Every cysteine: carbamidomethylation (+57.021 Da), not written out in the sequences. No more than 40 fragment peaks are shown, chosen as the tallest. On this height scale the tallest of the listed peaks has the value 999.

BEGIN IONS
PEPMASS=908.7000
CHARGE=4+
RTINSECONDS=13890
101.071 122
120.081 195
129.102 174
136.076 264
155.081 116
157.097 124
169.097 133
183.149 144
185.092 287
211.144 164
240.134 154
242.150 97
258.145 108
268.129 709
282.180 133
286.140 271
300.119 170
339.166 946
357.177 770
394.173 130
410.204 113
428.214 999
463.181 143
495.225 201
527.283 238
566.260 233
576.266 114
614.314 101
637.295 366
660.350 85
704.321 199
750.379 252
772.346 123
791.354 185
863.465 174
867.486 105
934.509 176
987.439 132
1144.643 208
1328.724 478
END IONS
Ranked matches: {"[+42.0106]-AATAAVSPSDYLQPAASTTQDSQPSPLALLAATCSK": "90%"}
Modifications: acetylation on the N-terminus
Monoisotopic mass: 3630.7723 Da
Explained intensity: 90%
Bonds covered: 15 of 35
Neutral mass: 3630.771 Da
Residues whose order the peaks leave open: A1-A2, P8-Q23, P24-S25, P26-L27, C34-K36
Fragment annotation:
394.173,y3
495.225,y4
566.260,y5
637.295,y6
750.379,y7
863.465,y8
934.509,y9
1144.643,y11
1328.724,y13
185.092,b2
286.140,b3
357.177,b4
428.214,b5
527.283,b6
614.314,b7
129.102,y1-H2O
268.129,b3-H2O
339.166,b4-H2O
410.204,b5-H2O
157.097,a2
258.145,a3
169.097,internal-PA
183.149,internal-PL-CO
211.144,internal-PL
240.134,internal-PAA
242.150,internal-LQ
282.180,internal-PLA
300.119,internal-PSD
463.181,internal-PSDY
576.266,internal-PSDYL
704.321,internal-PSDYLQ
101.071,imm(Q)
136.076,imm(Y)

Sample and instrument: The specimen is from Homo sapiens. Sample conditions: material: peripheral blood mononuclear cells; treatment: untreated control; extract: nuclear proteins; method: Q Exactive LC-MS/MS. Dissociation method: HCD.